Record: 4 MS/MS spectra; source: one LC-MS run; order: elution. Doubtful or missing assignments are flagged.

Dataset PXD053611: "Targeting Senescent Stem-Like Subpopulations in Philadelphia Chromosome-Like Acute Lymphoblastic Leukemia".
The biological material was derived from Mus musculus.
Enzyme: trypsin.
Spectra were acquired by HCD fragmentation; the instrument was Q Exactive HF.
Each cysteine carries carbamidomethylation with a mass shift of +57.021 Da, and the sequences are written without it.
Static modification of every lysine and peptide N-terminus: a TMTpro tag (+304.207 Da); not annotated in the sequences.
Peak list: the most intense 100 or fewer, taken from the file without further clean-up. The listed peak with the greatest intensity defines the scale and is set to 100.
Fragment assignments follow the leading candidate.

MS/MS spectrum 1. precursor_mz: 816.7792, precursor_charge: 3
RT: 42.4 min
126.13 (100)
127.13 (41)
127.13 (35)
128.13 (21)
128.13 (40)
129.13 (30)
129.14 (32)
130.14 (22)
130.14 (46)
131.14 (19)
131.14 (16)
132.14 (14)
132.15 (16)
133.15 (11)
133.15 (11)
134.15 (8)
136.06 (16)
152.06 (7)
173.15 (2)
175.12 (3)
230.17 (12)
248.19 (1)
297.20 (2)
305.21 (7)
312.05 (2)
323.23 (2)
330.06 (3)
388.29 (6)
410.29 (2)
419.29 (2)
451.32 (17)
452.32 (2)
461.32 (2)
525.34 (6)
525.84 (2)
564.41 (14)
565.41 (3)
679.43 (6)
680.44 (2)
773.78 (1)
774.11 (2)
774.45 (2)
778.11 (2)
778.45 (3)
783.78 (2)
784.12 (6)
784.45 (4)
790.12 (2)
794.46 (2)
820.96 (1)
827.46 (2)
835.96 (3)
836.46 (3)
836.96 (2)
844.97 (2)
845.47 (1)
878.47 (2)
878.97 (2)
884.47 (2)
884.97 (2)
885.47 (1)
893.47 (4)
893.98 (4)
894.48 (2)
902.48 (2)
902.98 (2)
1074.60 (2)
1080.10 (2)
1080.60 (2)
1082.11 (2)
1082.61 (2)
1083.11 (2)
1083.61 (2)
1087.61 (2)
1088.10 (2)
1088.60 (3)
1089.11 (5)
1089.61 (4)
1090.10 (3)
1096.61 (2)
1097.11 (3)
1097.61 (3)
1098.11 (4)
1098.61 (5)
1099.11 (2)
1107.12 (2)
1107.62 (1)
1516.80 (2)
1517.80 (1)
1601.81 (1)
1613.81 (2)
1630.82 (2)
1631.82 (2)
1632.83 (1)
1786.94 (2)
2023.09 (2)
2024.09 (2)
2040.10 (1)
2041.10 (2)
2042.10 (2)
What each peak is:
* 126.13 = tag reporter
* 127.13 = tag reporter
* 127.13 = tag reporter
* 128.13 = tag reporter
* 128.13 = tag reporter
* 129.13 = tag reporter
* 129.14 = tag reporter
* 130.14 = tag reporter
* 130.14 = tag reporter
* 131.14 = tag reporter
* 131.14 = tag reporter
* 132.14 = tag reporter
* 132.15 = tag reporter
* 133.15 = tag reporter
* 133.15 = tag reporter
* 134.15 = tag reporter
* 305.21 = whole tag
* 451.32 = y(1)
* 452.32 = y(1) isotope
* 461.32 = b(1)
* 525.34 = b(4)-H3PO4++
* 525.84 = b(4)-H3PO4++ isotope
* 564.41 = y(2)
* 565.41 = y(2) isotope
* 679.43 = y(3)
* 680.44 = y(3) isotope
* 783.78 = precursor-H3PO4+++
* 784.12 = precursor-H3PO4+++ isotope
* 784.45 = precursor-H3PO4+++ 2nd isotope
* 794.46 = y(4)
* 835.96 = b(10)-H3PO4++
* 836.46 = b(10)-H3PO4++ isotope
* 836.96 = b(10)-H3PO4++ 2nd isotope
* 893.47 = b(11)-H3PO4++
* 893.98 = b(11)-H3PO4++ isotope
* 894.48 = b(11)-H3PO4++ 2nd isotope
Peptide: RKSS[Phospho]FSNSADDIK selected as M+1 (95%)
Taxon: Mus musculus
Observed mass: 2447.316 Da (M+1 peak)

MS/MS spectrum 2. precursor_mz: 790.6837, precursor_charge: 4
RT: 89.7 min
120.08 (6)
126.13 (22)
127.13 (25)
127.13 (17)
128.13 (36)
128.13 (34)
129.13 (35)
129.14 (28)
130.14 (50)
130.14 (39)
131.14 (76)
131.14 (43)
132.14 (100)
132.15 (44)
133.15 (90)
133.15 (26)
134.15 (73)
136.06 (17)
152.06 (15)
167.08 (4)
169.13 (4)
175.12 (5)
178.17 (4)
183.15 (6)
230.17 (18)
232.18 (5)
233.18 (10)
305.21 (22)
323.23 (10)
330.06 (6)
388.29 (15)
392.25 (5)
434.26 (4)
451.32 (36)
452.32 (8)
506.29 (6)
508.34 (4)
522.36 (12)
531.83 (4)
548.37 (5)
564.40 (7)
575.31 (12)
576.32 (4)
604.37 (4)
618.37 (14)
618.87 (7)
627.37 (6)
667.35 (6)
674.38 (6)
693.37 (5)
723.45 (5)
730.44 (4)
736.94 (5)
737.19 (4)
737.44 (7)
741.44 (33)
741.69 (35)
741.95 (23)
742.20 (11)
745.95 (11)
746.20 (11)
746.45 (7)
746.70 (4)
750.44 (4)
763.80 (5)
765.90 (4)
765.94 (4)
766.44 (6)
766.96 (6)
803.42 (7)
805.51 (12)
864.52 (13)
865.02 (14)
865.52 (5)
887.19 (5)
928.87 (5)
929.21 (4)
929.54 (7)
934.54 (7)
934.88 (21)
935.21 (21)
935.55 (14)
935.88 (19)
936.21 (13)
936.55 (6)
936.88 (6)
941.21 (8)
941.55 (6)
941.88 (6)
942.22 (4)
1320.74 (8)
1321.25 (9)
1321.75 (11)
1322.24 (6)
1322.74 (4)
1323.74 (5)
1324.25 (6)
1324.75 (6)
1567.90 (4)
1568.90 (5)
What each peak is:
* 126.13 = tag reporter
* 127.13 = tag reporter
* 127.13 = tag reporter
* 128.13 = tag reporter
* 128.13 = tag reporter
* 129.13 = tag reporter
* 129.14 = tag reporter
* 130.14 = tag reporter
* 130.14 = tag reporter
* 131.14 = tag reporter
* 131.14 = tag reporter
* 132.14 = tag reporter
* 132.15 = tag reporter
* 133.15 = tag reporter
* 133.15 = tag reporter
* 134.15 = tag reporter
* 305.21 = whole tag
* 392.25 = b(1)
* 451.32 = y(1)
* 452.32 = y(1) isotope
* 506.29 = b(2)
* 522.36 = y(2)
* 531.83 = y(7)++
* 575.31 = b(3)-H3PO4
* 576.32 = b(3)-H3PO4 isotope
* 618.37 = b(6)-H3PO4++
* 618.87 = b(6)-H3PO4++ isotope
* 667.35 = b(6)++
* 674.38 = b(4)-H3PO4
* 765.94 = precursor-H3PO4++++
* 803.42 = b(5)-H3PO4
* 805.51 = y(5)
* 864.52 = y(14)-H3PO4++
* 865.02 = y(14)-H3PO4++ isotope
* 865.52 = y(14)-H3PO4++ 2nd isotope
Peptide: SNS[Phospho]VEKPVSSLLS[Phospho]RTPSVAK selected as M+1 (60%); or SNS[Phospho]VEKPVS[Phospho]SLLSRTPSVAK selected as M+1 (15%); or SNS[Phospho]VEKPVSS[Phospho]LLSRTPSVAK selected as M+1 (15%)
Taxon: Mus musculus
Observed mass: 3158.706 Da (M+1 peak)

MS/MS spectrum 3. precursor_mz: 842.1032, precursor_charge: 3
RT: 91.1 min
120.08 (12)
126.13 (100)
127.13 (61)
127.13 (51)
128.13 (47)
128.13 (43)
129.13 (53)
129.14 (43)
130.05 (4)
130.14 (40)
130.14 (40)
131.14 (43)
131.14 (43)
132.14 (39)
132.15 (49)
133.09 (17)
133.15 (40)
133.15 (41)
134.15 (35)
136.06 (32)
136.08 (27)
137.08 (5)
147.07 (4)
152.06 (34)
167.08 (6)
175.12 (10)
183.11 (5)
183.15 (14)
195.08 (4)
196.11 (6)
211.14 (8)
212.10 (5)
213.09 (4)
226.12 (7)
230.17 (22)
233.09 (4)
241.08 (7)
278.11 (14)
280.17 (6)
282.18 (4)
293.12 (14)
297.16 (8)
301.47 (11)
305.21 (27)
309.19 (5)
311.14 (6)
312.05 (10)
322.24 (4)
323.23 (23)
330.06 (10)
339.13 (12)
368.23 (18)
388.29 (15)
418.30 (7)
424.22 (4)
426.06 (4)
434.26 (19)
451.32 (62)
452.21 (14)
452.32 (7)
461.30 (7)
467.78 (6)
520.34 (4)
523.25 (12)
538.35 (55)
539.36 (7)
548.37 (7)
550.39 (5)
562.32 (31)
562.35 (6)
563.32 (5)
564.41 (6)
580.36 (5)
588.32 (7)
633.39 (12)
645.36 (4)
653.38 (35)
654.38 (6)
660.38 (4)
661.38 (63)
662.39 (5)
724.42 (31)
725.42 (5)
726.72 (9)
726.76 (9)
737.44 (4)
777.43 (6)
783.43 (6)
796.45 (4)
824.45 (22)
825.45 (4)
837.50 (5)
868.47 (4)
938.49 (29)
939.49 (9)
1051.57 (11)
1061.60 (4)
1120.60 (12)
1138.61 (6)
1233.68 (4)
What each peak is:
* 126.13 = tag reporter
* 127.13 = tag reporter
* 127.13 = tag reporter
* 128.13 = tag reporter
* 128.13 = tag reporter
* 129.13 = tag reporter
* 129.14 = tag reporter
* 130.14 = tag reporter
* 130.14 = tag reporter
* 131.14 = tag reporter
* 131.14 = tag reporter
* 132.14 = tag reporter
* 132.15 = tag reporter
* 133.15 = tag reporter
* 133.15 = tag reporter
* 134.15 = tag reporter
* 136.08 = immonium Y
* 137.08 = immonium Y isotope
* 183.15 = internal PL-CO
* 211.14 = internal PL
* 278.11 = internal YN
* 282.18 = internal PLA
* 305.21 = whole tag
* 434.26 = b(1)
* 451.32 = y(1)
* 452.32 = y(1) isotope
* 467.78 = y(6)++
* 520.34 = y(2)-H2O
* 538.35 = y(2)
* 539.36 = y(2) isotope
* 562.32 = b(2)
* 563.32 = b(2) isotope
* 633.39 = a(3)
* 653.38 = y(3)
* 654.38 = y(3) isotope
* 661.38 = b(3)
* 662.39 = b(3) isotope
* 724.42 = y(4)
* 725.42 = y(4) isotope
* 796.45 = a(4)
* 824.45 = b(4)
* 825.45 = b(4) isotope
* 837.50 = y(5)
* 938.49 = b(5)
* 939.49 = b(5) isotope
* 1051.57 = b(6)
* 1120.60 = b(7)-H2O
* 1138.61 = b(7)
* 1233.68 = b(8)-H2O
Peptide: EQVYNISINGS[Phospho]PLADSK selected as M+1 (75%); or EQVYNIS[Phospho]IN[Deamidated]GSPLADSK (20%)
Taxon: Mus musculus
Observed mass: 2523.288 Da (M+1 peak)

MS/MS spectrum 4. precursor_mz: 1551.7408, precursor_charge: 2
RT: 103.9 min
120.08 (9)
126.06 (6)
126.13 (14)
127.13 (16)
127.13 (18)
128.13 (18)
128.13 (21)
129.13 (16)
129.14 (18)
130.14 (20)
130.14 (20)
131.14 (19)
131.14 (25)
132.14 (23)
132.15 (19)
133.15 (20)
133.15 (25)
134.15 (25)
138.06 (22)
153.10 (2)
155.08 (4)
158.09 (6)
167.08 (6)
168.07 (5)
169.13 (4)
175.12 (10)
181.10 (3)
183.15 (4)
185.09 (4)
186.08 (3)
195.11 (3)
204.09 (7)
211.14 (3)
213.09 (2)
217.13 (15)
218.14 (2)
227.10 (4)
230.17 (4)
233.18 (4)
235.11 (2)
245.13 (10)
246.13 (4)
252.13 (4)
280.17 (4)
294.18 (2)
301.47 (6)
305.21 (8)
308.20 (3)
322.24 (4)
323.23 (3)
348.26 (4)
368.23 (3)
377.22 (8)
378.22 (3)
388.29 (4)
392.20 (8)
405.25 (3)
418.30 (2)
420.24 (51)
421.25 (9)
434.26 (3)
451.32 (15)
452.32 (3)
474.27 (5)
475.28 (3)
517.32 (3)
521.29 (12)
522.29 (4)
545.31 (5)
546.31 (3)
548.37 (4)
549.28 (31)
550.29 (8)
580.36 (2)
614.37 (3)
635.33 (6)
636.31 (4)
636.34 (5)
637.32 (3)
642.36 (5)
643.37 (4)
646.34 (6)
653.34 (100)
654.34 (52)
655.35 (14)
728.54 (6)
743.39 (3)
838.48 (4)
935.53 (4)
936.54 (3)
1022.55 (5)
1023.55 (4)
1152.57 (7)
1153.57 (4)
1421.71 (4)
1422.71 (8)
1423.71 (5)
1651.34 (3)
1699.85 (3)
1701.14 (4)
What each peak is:
* 120.08 = immonium F
* 126.13 = tag reporter
* 127.13 = tag reporter
* 127.13 = tag reporter
* 128.13 = tag reporter
* 128.13 = tag reporter
* 129.13 = tag reporter
* 129.14 = tag reporter
* 130.14 = tag reporter
* 130.14 = tag reporter
* 131.14 = tag reporter
* 131.14 = tag reporter
* 132.14 = tag reporter
* 132.15 = tag reporter
* 133.15 = tag reporter
* 133.15 = tag reporter
* 134.15 = tag reporter
* 158.09 = y(1)-NH3
* 167.08 = internal PS-H2O
* 175.12 = y(1)
* 183.15 = internal PL-CO
* 185.09 = internal PS
* 195.11 = internal PP
* 211.14 = internal PL
* 213.09 = internal DP
* 217.13 = internal PF-CO
* 218.14 = internal PF-CO isotope
* 227.10 = internal EP
* 235.11 = internal FS
* 245.13 = internal PF
* 246.13 = internal PF isotope
* 305.21 = whole tag
* 308.20 = internal PPL
* 392.20 = y(3)-NH3
* 405.25 = internal PPPL
* 420.24 = b(1)
* 421.25 = b(1) isotope
* 521.29 = a(2)
* 522.29 = a(2) isotope
* 549.28 = b(2)
* 550.29 = b(2) isotope
* 635.33 = y(5)-H2O
* 636.31 = y(5)-NH3
* 636.34 = y(5)-H2O isotope
* 637.32 = y(5)-NH3 isotope
* 646.34 = b(3)
* 653.34 = y(5)
* 654.34 = y(5) isotope
* 655.35 = y(5) 2nd isotope
* 743.39 = b(4)
* 1022.55 = b(7)-H3PO4
* 1023.55 = b(7)-H3PO4 isotope
* 1152.57 = y(10)
* 1153.57 = y(10) isotope
* 1421.71 = y(13)
* 1422.71 = y(13) isotope
* 1423.71 = y(13) 2nd isotope
Peptide: DEPPPLS[Phospho]PAPLT[Phospho]PATPSSLDPFFSR selected as M+2 (85%)
Taxon: Mus musculus
Observed mass: 3101.467 Da (M+2 peak)